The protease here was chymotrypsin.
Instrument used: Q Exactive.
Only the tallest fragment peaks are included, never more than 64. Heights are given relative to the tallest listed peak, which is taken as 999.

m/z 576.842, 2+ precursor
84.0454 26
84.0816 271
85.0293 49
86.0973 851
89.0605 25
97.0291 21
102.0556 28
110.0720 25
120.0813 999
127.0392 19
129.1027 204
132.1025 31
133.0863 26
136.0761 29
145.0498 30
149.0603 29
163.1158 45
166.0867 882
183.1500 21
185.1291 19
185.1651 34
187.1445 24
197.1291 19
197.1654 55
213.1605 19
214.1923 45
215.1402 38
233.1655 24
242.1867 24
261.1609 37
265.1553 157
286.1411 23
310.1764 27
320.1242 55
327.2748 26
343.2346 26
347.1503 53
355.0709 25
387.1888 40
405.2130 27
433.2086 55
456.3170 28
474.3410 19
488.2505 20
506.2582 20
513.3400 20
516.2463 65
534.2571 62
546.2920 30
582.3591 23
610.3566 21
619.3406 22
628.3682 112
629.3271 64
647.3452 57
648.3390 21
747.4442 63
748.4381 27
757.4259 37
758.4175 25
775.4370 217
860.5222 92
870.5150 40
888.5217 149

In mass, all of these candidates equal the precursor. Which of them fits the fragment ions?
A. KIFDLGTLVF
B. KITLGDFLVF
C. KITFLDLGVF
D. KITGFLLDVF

Best fit: B

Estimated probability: 0.90
Assignments:
| m/z | ion |
|---|---|
| 120.0813 | imm F |
| 166.0867 | y1 |
| 86.0973 | imm L/I |
| 84.0816 | imm K-NH3 |
| 775.4370 | b7 |
| 265.1553 | y2 |
| 888.5217 | b8 |
| 628.3682 | b6 |
| 860.5222 | a8 |
| 747.4442 | a7 |
| 320.1242 | internal GDF |
| 433.2086 | internal LGDF |
| 214.1923 | a2 |
| 387.1888 | internal TLGD |
| 870.5150 | b8-H2O |
| 215.1402 | internal IT |
| 757.4259 | b7-H2O |
| 261.1609 | internal FL |
| 185.1651 | internal LV-CO |
| 456.3170 | b4 |
| 343.2346 | b3 |
| 758.4175 | b7-NH3 |
| 187.1445 | internal IT-CO |
| 233.1655 | internal FL-CO |
| 242.1867 | b2 |
| 286.1411 | internal LGD |
| 610.3566 | b6-H2O |
| 513.3400 | b5 |
| 213.1605 | internal LV |
| 197.1291 | internal IT-H2O |